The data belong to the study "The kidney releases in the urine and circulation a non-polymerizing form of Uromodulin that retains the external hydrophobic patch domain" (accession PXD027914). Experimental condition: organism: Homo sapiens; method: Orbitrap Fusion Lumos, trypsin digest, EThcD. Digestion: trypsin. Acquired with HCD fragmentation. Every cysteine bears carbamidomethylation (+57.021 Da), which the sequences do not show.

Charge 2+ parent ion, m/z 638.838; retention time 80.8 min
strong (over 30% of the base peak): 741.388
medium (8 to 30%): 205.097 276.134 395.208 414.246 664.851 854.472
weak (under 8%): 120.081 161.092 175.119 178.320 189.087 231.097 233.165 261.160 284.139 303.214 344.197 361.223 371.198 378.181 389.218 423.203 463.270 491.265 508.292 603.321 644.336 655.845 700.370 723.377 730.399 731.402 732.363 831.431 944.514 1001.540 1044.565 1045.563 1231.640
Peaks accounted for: immonium F (120.081) | y1 (175.119) | b2 (205.097) | int(TE) (231.097) | int(FL-28) (233.165) | int(FL) (261.160) | b3 (276.134) | y7^2 (371.198) | int(GAFL) (389.218) | a4 (395.208) | y4 (414.246) | b4 (423.203) | y6 (644.336) | y7-18 (723.377) | y7 (741.388) | y8 (854.472) | y9 (1001.540)
Peptide matches: {"FGAFLPTEPAAR": 0.99}
PTMs: none
Elemental formula: C60H89N15O16
Bonds covered: 7 of 11
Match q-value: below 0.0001